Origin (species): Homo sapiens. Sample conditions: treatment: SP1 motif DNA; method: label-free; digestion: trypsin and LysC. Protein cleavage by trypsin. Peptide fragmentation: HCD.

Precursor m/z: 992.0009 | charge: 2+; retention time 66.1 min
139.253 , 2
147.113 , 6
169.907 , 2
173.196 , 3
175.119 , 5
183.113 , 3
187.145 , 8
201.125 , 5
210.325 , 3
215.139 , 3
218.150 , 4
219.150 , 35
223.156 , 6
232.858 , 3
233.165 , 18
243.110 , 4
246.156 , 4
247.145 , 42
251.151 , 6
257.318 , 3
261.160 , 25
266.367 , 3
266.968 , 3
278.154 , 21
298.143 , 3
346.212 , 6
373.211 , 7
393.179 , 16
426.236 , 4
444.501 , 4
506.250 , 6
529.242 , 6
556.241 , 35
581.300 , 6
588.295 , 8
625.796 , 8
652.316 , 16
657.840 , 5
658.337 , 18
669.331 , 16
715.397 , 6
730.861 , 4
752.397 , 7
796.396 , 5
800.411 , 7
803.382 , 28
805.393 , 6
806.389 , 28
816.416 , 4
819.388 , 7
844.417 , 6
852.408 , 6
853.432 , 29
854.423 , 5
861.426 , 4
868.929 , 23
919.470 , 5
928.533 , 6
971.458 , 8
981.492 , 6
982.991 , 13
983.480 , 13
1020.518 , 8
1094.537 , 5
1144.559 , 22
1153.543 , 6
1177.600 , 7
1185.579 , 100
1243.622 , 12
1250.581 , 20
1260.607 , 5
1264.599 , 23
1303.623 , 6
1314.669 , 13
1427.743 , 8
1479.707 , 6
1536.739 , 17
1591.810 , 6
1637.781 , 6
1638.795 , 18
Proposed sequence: FVVTGSKDETIHIYDMK
Reliability: very strong
Other candidates: none
Modified residues: none
Calculated monoisotopic mass: 1981.9819 Da
Matched intensity: 49%
Organism: Homo sapiens
Assigned peaks: y1 = 147.113, y2 = 278.154, y3 = 393.179, y4 = 556.241, y5 = 669.331, y6 = 806.389, y7 = 919.470, y8 = 1020.518, y10 = 1264.599, y12 = 1479.707, y13 = 1536.739, y14 = 1637.781, y14^2 = 819.388, y15^2 = 868.929, b2 = 247.145, b3 = 346.212, b11 = 1177.600, b12 = 1314.669, b12^2 = 657.840, b13 = 1427.743, b15^2 = 853.432, b8-H2O = 816.416, b15-H2O^2 = 844.417, a2 = 219.150, precursor-H2O^2 = 982.991, precursor-NH3^2 = 983.480, internal VT-H2O = 183.113, internal TI-CO = 187.145, internal VT = 201.125, internal TI = 215.139, internal IH-CO = 223.156, internal IH = 251.151, internal HIYD = 529.242